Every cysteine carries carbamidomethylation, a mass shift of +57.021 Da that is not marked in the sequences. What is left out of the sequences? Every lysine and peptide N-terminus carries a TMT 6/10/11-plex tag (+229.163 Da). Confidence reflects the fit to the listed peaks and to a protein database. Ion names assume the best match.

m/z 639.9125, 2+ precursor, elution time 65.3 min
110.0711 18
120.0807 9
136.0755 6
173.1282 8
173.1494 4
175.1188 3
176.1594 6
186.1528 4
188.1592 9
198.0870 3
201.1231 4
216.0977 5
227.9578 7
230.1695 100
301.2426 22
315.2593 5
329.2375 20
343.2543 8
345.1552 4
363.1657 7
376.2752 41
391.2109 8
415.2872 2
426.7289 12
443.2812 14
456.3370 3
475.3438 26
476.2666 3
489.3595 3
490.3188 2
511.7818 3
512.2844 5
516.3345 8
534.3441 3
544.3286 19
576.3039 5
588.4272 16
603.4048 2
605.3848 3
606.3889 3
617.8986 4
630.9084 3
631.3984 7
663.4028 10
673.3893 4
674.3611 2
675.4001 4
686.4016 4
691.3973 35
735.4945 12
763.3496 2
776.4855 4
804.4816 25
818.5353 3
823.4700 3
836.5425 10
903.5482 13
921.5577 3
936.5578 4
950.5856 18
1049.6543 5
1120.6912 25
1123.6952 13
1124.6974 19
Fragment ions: 120.0807 is immonium F, 198.0870 is internal NT-H2O, 216.0977 is internal NT, 230.1695 is cleaved tag, 301.2426 is a1, 329.2375 is b1, 345.1552 is internal NTF-H2O, 363.1657 is internal NTF, 376.2752 is y1, 415.2872 is a2, 443.2812 is b2, 475.3438 is y2, 516.3345 is a3, 544.3286 is b3, 588.4272 is y3, 630.9084 is prec-H2O²⁺, 631.3984 is prec-NH3²⁺, 663.4028 is a4, 673.3893 is b4-H2O, 691.3973 is b4, 735.4945 is y4, 776.4855 is a5, 804.4816 is b5, 818.5353 is y5-H2O, 836.5425 is y5, 903.5482 is b6, 950.5856 is y6
Plausible peptides: {"VNTFIVK": "99%"}
Chemical formula: C55[13C]8H105N11[15N]2O14
Monoisotopic mass: 1277.8113 Da
Share of listed intensity explained: 66%
Bonds covered: 6 of 6
Residues the ladder does not order: none

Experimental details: Species of origin: Drosophila melanogaster. The proteins had been digested by trypsin. Measured on Orbitrap Fusion (HCD).